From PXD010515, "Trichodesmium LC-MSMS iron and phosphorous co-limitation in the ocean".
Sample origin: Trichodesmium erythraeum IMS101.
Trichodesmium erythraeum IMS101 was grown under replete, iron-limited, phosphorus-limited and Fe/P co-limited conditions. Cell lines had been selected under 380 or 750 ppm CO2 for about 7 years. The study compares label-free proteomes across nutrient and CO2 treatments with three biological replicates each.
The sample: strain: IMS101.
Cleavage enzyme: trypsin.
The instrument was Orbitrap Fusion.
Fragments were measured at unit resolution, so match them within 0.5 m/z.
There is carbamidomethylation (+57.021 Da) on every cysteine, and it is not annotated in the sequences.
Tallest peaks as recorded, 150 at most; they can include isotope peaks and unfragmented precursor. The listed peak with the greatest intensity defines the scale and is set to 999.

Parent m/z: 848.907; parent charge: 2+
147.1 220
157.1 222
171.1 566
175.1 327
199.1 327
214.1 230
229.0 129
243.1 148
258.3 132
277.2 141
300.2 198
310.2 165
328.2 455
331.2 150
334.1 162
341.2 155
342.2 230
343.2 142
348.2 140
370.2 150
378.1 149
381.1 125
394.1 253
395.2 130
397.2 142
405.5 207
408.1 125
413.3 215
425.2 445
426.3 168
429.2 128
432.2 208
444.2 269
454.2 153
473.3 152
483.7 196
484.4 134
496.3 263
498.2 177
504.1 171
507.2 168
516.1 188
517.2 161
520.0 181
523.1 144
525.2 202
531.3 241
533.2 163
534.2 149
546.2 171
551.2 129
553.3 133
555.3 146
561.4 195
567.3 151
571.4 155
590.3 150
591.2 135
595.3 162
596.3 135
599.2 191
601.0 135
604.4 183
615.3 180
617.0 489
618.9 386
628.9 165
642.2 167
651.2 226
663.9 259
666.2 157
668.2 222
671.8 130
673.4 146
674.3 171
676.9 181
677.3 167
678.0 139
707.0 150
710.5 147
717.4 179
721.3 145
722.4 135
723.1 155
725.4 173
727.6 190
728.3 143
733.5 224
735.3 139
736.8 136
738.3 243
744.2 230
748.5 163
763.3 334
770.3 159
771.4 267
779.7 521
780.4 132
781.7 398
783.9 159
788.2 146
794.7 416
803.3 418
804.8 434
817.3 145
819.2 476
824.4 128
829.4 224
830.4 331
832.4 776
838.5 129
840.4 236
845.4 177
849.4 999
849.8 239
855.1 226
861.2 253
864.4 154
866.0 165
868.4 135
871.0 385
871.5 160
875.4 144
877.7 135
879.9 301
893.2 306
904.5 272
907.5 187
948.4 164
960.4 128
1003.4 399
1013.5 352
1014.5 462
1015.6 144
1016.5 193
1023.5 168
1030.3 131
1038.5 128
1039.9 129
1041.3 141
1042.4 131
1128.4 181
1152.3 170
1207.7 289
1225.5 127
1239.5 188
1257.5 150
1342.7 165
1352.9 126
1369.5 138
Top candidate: VVEIQSDDSEVWYK 90%
Formula: C76H113N17O27; Matched intensity: 11%; Bonds covered: 9 of 13; Source protein: Tetratricopeptide TPR_2 (Tery_3148, Q10ZP6); Residues: 403-416; Precursor neutral mass: 1695.799 Da; Residues whose order the peaks leave open: D8-E10, W12-Y13
Peak annotations: y1 +K (147.1); y3 +WY (496.3); y4 +V (595.3); y8 (1041.3); y9 +S (1128.4); y10²⁺ +Q (628.9); b2 +VV (199.1); b3 +E (328.2); b7 (771.4); b8-H2O (868.4); a2 (171.1); a3 (300.2); a4 (413.3); y2 or b3-H2O (310.2); y11 or b12-H2O (1369.5)